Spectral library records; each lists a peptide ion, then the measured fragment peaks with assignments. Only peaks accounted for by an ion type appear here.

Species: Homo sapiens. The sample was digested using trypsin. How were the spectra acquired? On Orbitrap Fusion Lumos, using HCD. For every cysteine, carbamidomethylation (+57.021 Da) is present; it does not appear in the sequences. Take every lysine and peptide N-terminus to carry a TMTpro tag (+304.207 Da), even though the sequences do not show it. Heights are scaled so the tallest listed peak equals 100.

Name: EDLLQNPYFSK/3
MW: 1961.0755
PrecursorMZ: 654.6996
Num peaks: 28
120.081 20 imm F
136.075 13 imm Y
233.128 34 internal PY-CO
242.149 4 internal LQ
243.108 10 internal QN
261.123 19 internal PY
305.214 12 cleaved tag
375.166 5 internal NPY
408.191 4 internal PYF
434.256 6 b1
451.319 48 y1
473.271 13 y5 2+
538.351 95 y2
549.283 43 b2
634.372 5 a3
662.367 100 b3
667.406 4 y3-H2O
685.419 88 y3
747.456 5 a4
775.451 73 b4
848.481 26 y4
875.516 6 a5
903.509 45 b5
945.534 39 y5
989.555 3 a6
1000.526 5 b6-NH3
1017.551 51 b6
1059.577 4 y6
ID confidence: 0.99

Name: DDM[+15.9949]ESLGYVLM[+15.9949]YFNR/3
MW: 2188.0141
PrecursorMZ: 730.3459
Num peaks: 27
120.081 53 imm F
136.075 100 imm Y
175.118 19 y1
289.161 18 y2
305.214 23 cleaved tag
420.241 20 b1
436.229 17 y3
535.268 43 b2
599.292 48 y4
682.301 23 b3
682.333 17 y5-CH4SO
746.328 35 y5
795.413 63 y6-CH4SO
811.345 26 b4
859.412 60 y6
880.366 48 b5-H2O
894.482 45 y7-CH4SO
898.377 44 b5
958.480 32 y7
1004.485 17 b7-CH4SO
1011.462 18 b6
1057.545 22 y8-CH4SO
1068.481 80 b7
1114.565 63 y9-CH4SO
1121.542 16 y8
1178.564 46 y9
1231.543 23 b8
ID confidence: 0.99

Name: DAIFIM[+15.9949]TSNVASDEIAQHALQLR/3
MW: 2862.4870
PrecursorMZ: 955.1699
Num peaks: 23
120.081 20 imm F
175.119 18 y1
305.214 18 cleaved tag
416.261 11 y3
420.241 20 b1
491.277 14 b2
529.345 14 y4
600.382 26 y5
604.362 56 b3
737.441 27 y6
751.430 100 b4
864.514 69 b5
865.501 25 y7
936.536 48 y8
947.550 11 b6-CH4SO
1011.549 29 b6
1048.599 21 b7-CH4SO
1178.662 19 y10
1293.688 19 y11
1380.719 65 y12
1451.758 79 y13
1550.823 13 y14
1664.865 12 y15
ID confidence: 0.99